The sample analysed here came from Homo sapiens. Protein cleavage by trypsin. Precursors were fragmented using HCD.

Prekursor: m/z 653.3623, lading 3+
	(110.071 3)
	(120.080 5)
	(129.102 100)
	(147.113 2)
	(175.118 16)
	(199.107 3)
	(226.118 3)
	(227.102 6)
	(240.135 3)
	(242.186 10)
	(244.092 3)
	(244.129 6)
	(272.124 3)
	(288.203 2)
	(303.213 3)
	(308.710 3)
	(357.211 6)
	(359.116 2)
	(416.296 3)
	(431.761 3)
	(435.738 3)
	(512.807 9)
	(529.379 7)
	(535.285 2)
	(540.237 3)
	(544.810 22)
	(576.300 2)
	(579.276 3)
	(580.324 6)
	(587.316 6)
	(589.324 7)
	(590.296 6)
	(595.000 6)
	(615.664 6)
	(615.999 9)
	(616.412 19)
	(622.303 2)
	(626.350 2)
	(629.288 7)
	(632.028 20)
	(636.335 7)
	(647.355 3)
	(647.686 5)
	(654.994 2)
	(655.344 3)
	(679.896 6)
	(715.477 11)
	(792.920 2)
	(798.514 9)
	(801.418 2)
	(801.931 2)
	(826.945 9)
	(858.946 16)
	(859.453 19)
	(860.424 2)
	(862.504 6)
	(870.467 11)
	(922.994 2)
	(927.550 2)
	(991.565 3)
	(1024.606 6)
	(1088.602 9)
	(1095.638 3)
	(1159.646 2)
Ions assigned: 175.118 = y1 +R, 303.213 = y2 +K, 416.296 = y3 +L, 529.379 = y4 +L, 616.412 = y5 +S, 308.710 = y5^2, 715.477 = y6 +V, 862.504 = y7 +M[Oxidation], 431.761 = y7^2, 991.565 = y8 +E, 1088.602 = y9 +P, 544.810 = y9^2, 1159.646 = y10 +A, 580.324 = y10^2, 679.896 = y12^2 +KA, 858.946 = y15^2 +DQD, 922.994 = y16^2 +K, 615.664 = y16^3, 242.186 = b2 +LK, 357.211 = b3 +D, 870.467 = b8, 435.738 = b8^2, 622.303 = b11^2 +PEM[Oxidation], 798.514 = y7-64, 1024.606 = y9-64, 512.807 = y9-64^2, 792.920 = y14-17^2, 826.945 = y15-64^2, 632.028 = precursor-64^3, 647.355 = precursor-18^3, 647.686 = precursor-17^3, 240.135 = int AAP, 359.116 = int DQD, 615.999 = y16^3 isotope, 859.453 = y15^2 isotope
Peptide: LKDQDKAAPEM[Oxidation]VSLLKR (confident, 99%)
PTMs: oxidation on M11 | Formula: C84H148N24O27S | Error: -0.8 ppm | Intensity explained: 57% | Source protein: Glutaryl-CoA dehydrogenase, mitochondrial (GCDH, Q92947) | Location: 356-372 | Taxon: Homo sapiens | Precursor neutral mass: 1957.065 Da